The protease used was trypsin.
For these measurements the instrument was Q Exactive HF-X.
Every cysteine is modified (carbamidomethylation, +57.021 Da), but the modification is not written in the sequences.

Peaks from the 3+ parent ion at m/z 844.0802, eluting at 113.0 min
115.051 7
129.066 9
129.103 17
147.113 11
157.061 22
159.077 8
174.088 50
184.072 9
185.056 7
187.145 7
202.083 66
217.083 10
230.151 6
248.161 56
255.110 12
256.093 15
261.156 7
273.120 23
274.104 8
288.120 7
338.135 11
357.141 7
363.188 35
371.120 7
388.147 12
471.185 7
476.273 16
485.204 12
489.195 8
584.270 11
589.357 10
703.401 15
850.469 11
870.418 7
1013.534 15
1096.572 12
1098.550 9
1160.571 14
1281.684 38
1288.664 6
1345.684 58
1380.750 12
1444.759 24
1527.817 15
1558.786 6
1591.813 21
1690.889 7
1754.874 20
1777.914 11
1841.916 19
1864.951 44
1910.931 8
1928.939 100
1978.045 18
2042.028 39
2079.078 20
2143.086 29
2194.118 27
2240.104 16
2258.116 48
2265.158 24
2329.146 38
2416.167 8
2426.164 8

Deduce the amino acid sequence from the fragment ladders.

The precursor sits at m/z 844.0802 with charge 3+, so the neutral mass is 2529.219 Da.

We read the y series from the C-terminus, starting from water plus a proton (19.018):
y1 147.113: +128.095 = K
y2 248.161: +101.048 = T
y3 363.188: +115.027 = D
y4 476.273: +113.085 = L/I
y5 589.357: +113.084 = L/I
y6 703.401: +114.044 = N
y7 850.469: +147.068 = F
y8 1013.534: +163.065 = Y
y9 1160.571: +147.037 = M(+15.99)
y10 1288.664: +128.093 = K
y11 1345.684: +57.020 = G
y12 1444.759: +99.075 = V
y13 1591.813: +147.054 = F
y14 1754.874: +163.061 = Y
y15 1841.916: +87.042 = S
y16 1928.939: +87.023 = S
y17 2042.028: +113.089 = L/I
y18 2143.086: +101.058 = T
y19 2258.116: +115.030 = D
y20 2329.146: +71.030 = A
y21 2416.167: +87.021 = S
The last y ion falls 114.06 short of MH+, which corresponds to N

The b series is read from the N-terminus and starts from a proton (1.007):
b2 202.083: +201.076 = tentatively N + S, order unknown
b3 273.120: +71.037 = A
b4 388.147: +115.027 = D
b5 489.195: +101.048 = T

The peptide NSADTISSYFVGKM[+15.9949]YFNLIDTK is the match, with a theoretical mass of 2529.210 Da. The steps do not tell L from I, so the letters chosen there are not shown by the ladders.

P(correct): 99%
Annotated peaks: 129.103 -> y1-H2O, 147.113 -> y1, 159.077 -> internal SA, 174.088 -> a2, 184.072 -> b2-H2O, 185.056 -> b2-NH3, 202.083 -> b2, 217.083 -> internal DT, 230.151 -> y2-H2O, 248.161 -> y2, 255.110 -> b3-H2O, 256.093 -> b3-NH3, 273.120 -> b3, 274.104 -> internal SAD, 288.120 -> internal ADT, 338.135 -> internal SSY, 363.188 -> y3, 371.120 -> b4-NH3, 388.147 -> b4, 471.185 -> b5-H2O, 476.273 -> y4, 485.204 -> internal SSYF, 489.195 -> b5, 584.270 -> b6-H2O, 589.357 -> y5, 703.401 -> y6, 850.469 -> y7, 1013.534 -> y8, 1096.572 -> y9-CH4SO, 1160.571 -> y9, 1281.684 -> y11-CH4SO, 1288.664 -> y10, 1345.684 -> y11, 1380.750 -> y12-CH4SO, 1444.759 -> y12, 1527.817 -> y13-CH4SO, 1591.813 -> y13, 1690.889 -> y14-CH4SO, 1754.874 -> y14, 1777.914 -> y15-CH4SO, 1841.916 -> y15, 1864.951 -> y16-CH4SO, 1910.931 -> y16-H2O, 1928.939 -> y16, 1978.045 -> y17-CH4SO, 2042.028 -> y17, 2079.078 -> y18-CH4SO, 2143.086 -> y18, 2194.118 -> y19-CH4SO, 2240.104 -> y19-H2O, 2258.116 -> y19, 2265.158 -> y20-CH4SO, 2329.146 -> y20, 2416.167 -> y21